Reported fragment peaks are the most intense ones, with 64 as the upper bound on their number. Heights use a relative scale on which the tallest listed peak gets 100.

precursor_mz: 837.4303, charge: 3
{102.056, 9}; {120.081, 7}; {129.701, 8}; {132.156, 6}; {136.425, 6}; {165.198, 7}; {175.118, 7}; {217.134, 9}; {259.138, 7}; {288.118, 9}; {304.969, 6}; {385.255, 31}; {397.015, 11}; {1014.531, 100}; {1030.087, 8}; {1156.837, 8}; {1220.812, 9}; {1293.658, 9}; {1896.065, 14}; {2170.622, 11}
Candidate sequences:
1. AAFTM(ox)GLFGITEGAIPFAAQDPLR (0.60)
Precursor neutral mass: 2509.269 Da
What each peak is:
* 175.118 = y1
* 385.255 = y3
* 1014.531 = y9
* 288.118 = TEG internal
* 102.056 = Imm-E
* 120.081 = Imm-F

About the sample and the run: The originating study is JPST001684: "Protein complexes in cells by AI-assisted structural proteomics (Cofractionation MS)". Origin (species): Bacillus subtilis subsp. subtilis str. 168. The sample: strain: 168. Enzyme used for proteolysis: trypsin. MS/MS acquired on Q Exactive.